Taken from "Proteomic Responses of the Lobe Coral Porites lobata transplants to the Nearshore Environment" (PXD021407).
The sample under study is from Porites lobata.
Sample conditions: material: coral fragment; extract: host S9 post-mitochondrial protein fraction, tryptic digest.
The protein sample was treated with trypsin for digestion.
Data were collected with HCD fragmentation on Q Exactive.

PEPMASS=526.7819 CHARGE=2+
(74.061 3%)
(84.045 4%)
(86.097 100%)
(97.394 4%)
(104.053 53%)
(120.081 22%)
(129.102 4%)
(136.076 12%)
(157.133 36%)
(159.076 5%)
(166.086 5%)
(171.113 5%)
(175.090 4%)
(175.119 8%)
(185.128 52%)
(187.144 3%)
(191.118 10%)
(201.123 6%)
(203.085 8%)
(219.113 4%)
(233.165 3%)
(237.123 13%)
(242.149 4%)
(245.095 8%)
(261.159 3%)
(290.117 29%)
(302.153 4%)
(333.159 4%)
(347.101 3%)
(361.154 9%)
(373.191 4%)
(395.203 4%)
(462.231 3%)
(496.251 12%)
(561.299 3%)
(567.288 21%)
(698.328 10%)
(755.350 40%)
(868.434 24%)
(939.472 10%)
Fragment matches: 175.119 (y1+ +R), 395.203 (y3+ +YG), 496.251 (y4+ +T), 567.288 (y5+ +A), 698.328 (y6+ +M), 755.350 (y7+ +G), 868.434 (y8+ +L), 939.472 (y9+ +A), 185.128 (b2+ +IA), 157.133 (a2+), 171.113 (int LG), 175.090 (int MA-CO), 203.085 (int MA), 242.149 (int ALG), 302.153 (int LGM), 361.154 (int GMAT), 373.191 (int ALGM), 74.061 (Imm-T), 86.097 (Imm-L/I), 104.053 (Imm-M), 136.076 (Imm-Y)
Sequence: IALGMATYGR
Probability correct: 0.99
PTMs: none
Elemental formula: C46H77N13O13S
Cleavages seen: 8 of 9
Measured neutral mass: 1051.549 Da